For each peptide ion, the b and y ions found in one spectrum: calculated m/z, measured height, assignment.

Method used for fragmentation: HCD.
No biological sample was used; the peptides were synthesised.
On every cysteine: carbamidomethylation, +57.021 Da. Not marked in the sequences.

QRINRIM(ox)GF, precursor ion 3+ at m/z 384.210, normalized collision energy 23
* 166.086;48 "y1"
* 223.108;19 "y2"
* 334.701;9 "b5^2+"
* 370.143;2 "y3"
* 391.243;10 "b6^2+"
* 464.761;58 "b7^2+"
* 493.272;100 "b8^2+"
* 511.782;3 "y8^2+"
* 512.294;2 "b4"
* 639.328;2 "y5"

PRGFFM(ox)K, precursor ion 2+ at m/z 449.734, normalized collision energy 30
* 147.113;61 "y1"
* 254.161;15 "b2"
* 294.148;16 "y2"
* 303.163;9 "b5^2+"
* 376.681;6 "b6^2+"
* 441.217;20 "y3"
* 458.251;27 "b4"
* 588.285;2 "y4"
* 605.319;100 "b5"
* 752.355;26 "b6"

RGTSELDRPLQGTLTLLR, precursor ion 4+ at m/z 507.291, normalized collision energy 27
* 175.119;15 "y1"
* 201.147;2 "y3^2+"
* 251.671;6 "y4^2+"
* 266.130;4 "b5^2+"
* 288.203;21 "y2"
* 308.213;4 "y5^2+"
* 315.178;4 "b3"
* 401.287;38 "y3"
* 402.210;10 "b4"
* 418.558;4 "b11^3+"
* 437.565;6 "b12^3+"
* 458.236;13 "b8^2+"
* 471.248;10 "b13^3+"
* 502.335;100 "y4"
* 531.252;25 "b5"
* 542.625;10 "b15^3+"
* 563.304;55 "b10^2+"
* 615.419;43 "y5"
* 627.333;48 "b11^2+"
* 644.336;2 "b6"
* 655.844;46 "b12^2+"
* 691.909;10 "y12^2+"
* 706.368;60 "b13^2+"
* 748.451;7 "y13^2+"
* 762.910;19 "b14^2+"
* 773.488;23 "y7"
* 813.434;5 "b15^2+"

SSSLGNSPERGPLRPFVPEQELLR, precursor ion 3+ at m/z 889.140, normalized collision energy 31
* 175.071;9 "b2"
* 175.119;98 "y1"
* 262.103;19 "b3"
* 288.203;5 "y2"
* 401.287;36 "y3"
* 432.209;4 "b5"
* 442.745;12 "y7^2+"
* 614.340;4 "y10^2+"
* 633.284;7 "b7"
* 658.388;37 "y5"
* 692.391;8 "y11^2+"
* 719.873;100 "b14^2+"
* 768.400;5 "b15^2+"
* 787.431;6 "y6"
* 797.459;11 "y13^2+"
* 825.970;38 "y14^2+"
* 841.934;9 "b16^2+"
* 859.379;6 "b9"
* 884.484;95 "y7"
* 891.468;25 "b17^2+"
* 904.021;19 "y15^2+"
* 983.552;11 "y8"
* 1004.516;44 "b19^2+"
* 1015.480;10 "b10"
* 1017.068;4 "y17^2+"
* 1068.545;17 "b20^2+"
* 1072.502;5 "b11"
* 1130.620;7 "y9"
* 1133.067;69 "b21^2+"
* 1146.116;5 "y20^2+"
* 1189.609;28 "b22^2+"
* 1227.673;73 "y10"
* 1246.151;28 "b23^2+"
* 1246.174;28 "y22^2+"

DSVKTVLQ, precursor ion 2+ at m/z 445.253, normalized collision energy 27
* 147.076;100 "y1"
* 203.066;11 "b2"
* 260.160;22 "y2"
* 302.135;2 "b3"
* 315.676;1 "b6^2+"
* 344.224;2 "y6^2+"
* 359.229;1 "y3"
* 372.219;1 "b7^2+"
* 387.740;1 "y7^2+"
* 430.230;4 "b4"
* 460.277;2 "y4"
* 531.277;6 "b5"
* 588.372;25 "y5"
* 630.346;35 "b6"
* 687.440;20 "y6"
* 743.430;34 "b7"
* 774.472;1 "y7"

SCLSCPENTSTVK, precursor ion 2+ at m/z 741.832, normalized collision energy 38
* 147.113;11 "y1"
* 246.181;5 "y2"
* 248.070;100 "b2"
* 347.229;7 "y3"
* 361.154;19 "b3"
* 434.261;16 "y4"
* 438.227;4 "y8^2+"
* 448.186;5 "b4"
* 535.309;13 "y5"
* 618.300;2 "y11^2+"
* 649.352;15 "y6"
* 778.394;4 "y7"
* 875.447;72 "y8"
* 1035.478;17 "y9"
* 1122.510;24 "y10"
* 1235.594;10 "y11"

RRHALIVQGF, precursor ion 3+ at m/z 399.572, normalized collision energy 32
* 166.086;92 "y1"
* 223.108;27 "y2"
* 225.638;4 "b3^2+"
* 261.156;6 "b4^2+"
* 317.698;49 "b5^2+"
* 374.240;100 "b6^2+"
* 423.775;51 "b7^2+"
* 487.804;32 "b8^2+"
* 516.315;14 "b9^2+"
* 634.390;10 "b5"
* 747.474;9 "b6"
* 846.542;7 "b7"

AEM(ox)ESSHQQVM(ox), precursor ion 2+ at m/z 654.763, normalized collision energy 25
* 166.053;100 "y1"
* 265.122;31 "y2"
* 348.122;14 "b3"
* 522.706;21 "b9^2+"
* 554.724;36 "y9^2+"
* 572.240;12 "b10^2+"
* 832.362;17 "y7"
* 961.404;24 "y8"
* 1044.405;52 "b9"
* 1143.474;63 "b10"

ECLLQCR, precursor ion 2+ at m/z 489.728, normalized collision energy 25
* 175.119;7 "y1"
* 288.650;5 "y4^2+"
* 290.081;23 "b2"
* 335.150;39 "y2"
* 345.192;8 "y5^2+"
* 403.165;10 "b3"
* 425.207;9 "y6^2+"
* 463.208;100 "y3"
* 516.249;2 "b4"
* 576.292;87 "y4"
* 644.307;1 "b5"
* 689.376;71 "y5"
* 849.407;2 "y6"

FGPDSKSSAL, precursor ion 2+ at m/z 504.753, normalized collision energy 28
* 132.102;11 "y1"
* 203.139;4 "y2"
* 205.097;10 "b2"
* 290.171;1 "y3"
* 302.150;1 "b3"
* 377.203;1 "y4"
* 402.709;100 "y8^2+"
* 403.688;1 "b8^2+"
* 417.177;2 "b4"
* 431.219;14 "y9^2+"
* 439.206;1 "b9^2+"
* 504.209;1 "b5"
* 592.330;11 "y6"
* 632.304;1 "b6"
* 707.357;14 "y7"
* 719.336;1 "b7"
* 804.410;17 "y8"
* 806.368;3 "b8"
* 861.431;20 "y9"
* 877.405;7 "b9"

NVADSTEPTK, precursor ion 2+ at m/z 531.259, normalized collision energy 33
* 147.113;6 "y1"
* 214.119;29 "b2"
* 248.160;4 "y2"
* 285.156;5 "b3"
* 345.213;60 "y3"
* 400.183;1 "b4"
* 474.256;5 "y4"
* 575.304;5 "y5"
* 662.336;20 "y6"
* 777.362;30 "y7"
* 848.400;100 "y8"
* 947.468;2 "y9"